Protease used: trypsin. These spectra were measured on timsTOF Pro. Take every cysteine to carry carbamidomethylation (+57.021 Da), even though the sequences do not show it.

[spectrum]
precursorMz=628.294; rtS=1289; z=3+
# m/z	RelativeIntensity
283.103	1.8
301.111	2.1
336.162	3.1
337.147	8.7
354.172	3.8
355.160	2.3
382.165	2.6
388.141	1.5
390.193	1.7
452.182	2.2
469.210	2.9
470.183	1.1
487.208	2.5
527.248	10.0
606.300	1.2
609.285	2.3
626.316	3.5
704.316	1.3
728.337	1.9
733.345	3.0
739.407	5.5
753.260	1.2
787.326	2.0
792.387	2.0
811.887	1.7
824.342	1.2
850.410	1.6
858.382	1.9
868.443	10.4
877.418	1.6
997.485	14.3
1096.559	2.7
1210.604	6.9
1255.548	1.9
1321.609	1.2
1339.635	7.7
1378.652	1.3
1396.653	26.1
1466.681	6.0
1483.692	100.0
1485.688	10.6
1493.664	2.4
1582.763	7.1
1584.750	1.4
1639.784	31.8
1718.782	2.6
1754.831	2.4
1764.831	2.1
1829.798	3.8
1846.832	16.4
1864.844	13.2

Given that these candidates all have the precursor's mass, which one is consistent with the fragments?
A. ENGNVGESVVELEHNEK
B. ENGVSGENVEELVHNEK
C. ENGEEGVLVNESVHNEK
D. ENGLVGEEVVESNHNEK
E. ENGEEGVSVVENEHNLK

Chosen: B (ENGVSGENVEELVHNEK). Matched b and y ion counts: 10 for A, 18 for B, 8 for C, 8 for D and 4 for E.

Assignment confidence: confident
Identified fragments: 283.10 b3-H2O | 301.11 b3 | 382.17 b4-H2O | 388.14 internal SGEN | 390.19 y3 | 469.21 b5-H2O | 470.18 b5-NH3 | 487.21 b5 | 527.25 y4 | 609.29 y5-NH3 | 626.32 y5 | 733.35 y13-H2O 2+ | 739.41 y6 | 787.33 b8 | 811.89 y15-NH3 2+ | 868.44 y7 | 877.42 y16 2+ | 997.49 y8 | 1096.56 y9 | 1210.60 y10 | 1321.61 y11-H2O | 1339.64 y11 | 1378.65 y12-H2O | 1396.65 y12 | 1466.68 y13-NH3 | 1483.69 y13 | 1493.66 b14 | 1582.76 y14 | 1639.78 y15 | 1718.78 b16-H2O